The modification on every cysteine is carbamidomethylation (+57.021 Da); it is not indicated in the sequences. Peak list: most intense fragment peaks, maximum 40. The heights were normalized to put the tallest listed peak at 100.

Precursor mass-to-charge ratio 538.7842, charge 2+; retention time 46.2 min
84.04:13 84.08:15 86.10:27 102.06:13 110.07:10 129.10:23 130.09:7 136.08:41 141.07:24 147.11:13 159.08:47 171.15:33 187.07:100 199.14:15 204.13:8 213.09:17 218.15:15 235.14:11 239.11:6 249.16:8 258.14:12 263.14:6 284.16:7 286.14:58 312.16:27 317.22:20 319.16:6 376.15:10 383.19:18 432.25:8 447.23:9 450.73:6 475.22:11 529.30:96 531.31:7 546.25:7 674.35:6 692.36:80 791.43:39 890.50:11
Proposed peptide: GEVVYPDVAK
How sure: very high
Calculated monoisotopic mass: 1075.5550 Da; Matched intensity: 86%; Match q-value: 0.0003; Order taken from the database: G1-E2
Peak annotations:
  84.04 imm E-H2O
  84.08 imm K-NH3
  102.06 imm E
  129.10 y1-H2O
  130.09 y1-NH3
  136.08 imm Y
  147.11 y1
  159.08 a2
  171.15 internal-VV-CO
  187.07 b2
  199.14 internal-VV
  213.09 internal-PD
  218.15 y2
  235.14 internal-VY-CO
  258.14 a3
  263.14 internal-VY
  286.14 b3
  312.16 internal-PDV
  317.22 y3
  376.15 internal-YPD
  383.19 internal-PDVA
  432.25 y4
  475.22 internal-VYPD
  529.30 y5
  674.35 y6-H2O
  692.36 y6
  791.43 y7
  890.50 y8

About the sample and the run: The sample was obtained from Segatella baroniae B14. Experimental condition: strain: B14; material: cells; medium: M2-B. Digestion was done with trypsin. MS instrument: Q Exactive HF | fragmentation: HCD.